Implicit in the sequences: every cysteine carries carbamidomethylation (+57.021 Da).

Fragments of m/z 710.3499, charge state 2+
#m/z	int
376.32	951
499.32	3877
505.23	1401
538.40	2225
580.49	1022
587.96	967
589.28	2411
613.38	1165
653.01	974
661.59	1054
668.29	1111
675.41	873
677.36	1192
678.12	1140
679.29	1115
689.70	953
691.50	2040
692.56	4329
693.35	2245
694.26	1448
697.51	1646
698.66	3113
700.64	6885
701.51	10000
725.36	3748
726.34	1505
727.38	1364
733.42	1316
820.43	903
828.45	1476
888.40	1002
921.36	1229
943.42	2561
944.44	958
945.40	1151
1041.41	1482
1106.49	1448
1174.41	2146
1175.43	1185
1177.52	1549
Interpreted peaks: 499.32 -> y4; 613.38 -> y5 +N; 727.38 -> y6 +N; 828.45 -> y7 +T; 943.42 -> y8 +D; 1106.49 -> y9 +Y; 1177.52 -> y10 +A; 589.28 -> y10 2+; 921.36 -> b8; 701.51 -> precursor-H2O 2+; 944.44 -> y8 M+1
First choice: LEAYDTNNPNLR
Confidence in the match: 0.99
PTMs: none | Elemental formula: C60H94N18O22 | Explained intensity: 35% | Measured neutral mass: 1418.685 Da

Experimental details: Source organism: Magallana gigas. The protein sample was treated with trypsin for digestion. Fragment tolerance: 0.5 m/z.